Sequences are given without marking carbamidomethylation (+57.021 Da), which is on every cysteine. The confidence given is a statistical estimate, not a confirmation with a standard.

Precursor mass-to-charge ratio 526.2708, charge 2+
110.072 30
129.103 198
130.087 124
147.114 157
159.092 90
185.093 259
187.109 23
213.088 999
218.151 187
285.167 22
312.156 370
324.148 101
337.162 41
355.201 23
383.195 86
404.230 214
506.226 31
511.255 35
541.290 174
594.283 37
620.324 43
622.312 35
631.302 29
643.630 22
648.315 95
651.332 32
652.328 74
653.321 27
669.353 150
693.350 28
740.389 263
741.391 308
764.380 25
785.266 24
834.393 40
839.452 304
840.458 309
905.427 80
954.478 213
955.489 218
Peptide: PDVAQHWAK
Conf.: 99%
Chemical formula: C48H70N14O13 | Theoretical neutral mass: 1050.5247 Da | Mass error: +2.3 ppm | Bonds covered: 8 of 8 | Taxon: Homo sapiens | Precursor neutral mass: 1050.527 Da
Ions assigned:
110.072 30 H immonium
129.103 198 y1-H2O
130.087 124 y1-NH3
147.114 157 y1
159.092 90 W immonium
185.093 259 a2
187.109 23 unknown
213.088 999 b2
218.151 187 y2
285.167 22 unknown
312.156 370 b3
324.148 101 int(HW)
337.162 41 int(AQH)
355.201 23 a4
383.195 86 b4
404.230 214 y3
506.226 31 unknown
511.255 35 b5
541.290 174 y4
594.283 37 unknown
620.324 43 unknown
622.312 35 unknown
631.302 29 unknown
643.630 22 unknown
648.315 95 b6
651.332 32 unknown
652.328 74 y5-NH3
653.321 27 unknown
669.353 150 y5
693.350 28 unknown
740.389 263 y6
741.391 308 unknown
764.380 25 unknown
785.266 24 unknown
834.393 40 b7
839.452 304 y7
840.458 309 y7 isotope
905.427 80 b8
954.478 213 y8
955.489 218 y8 isotope

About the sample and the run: Sample species: Homo sapiens. For these spectra the fragmentation method was HCD.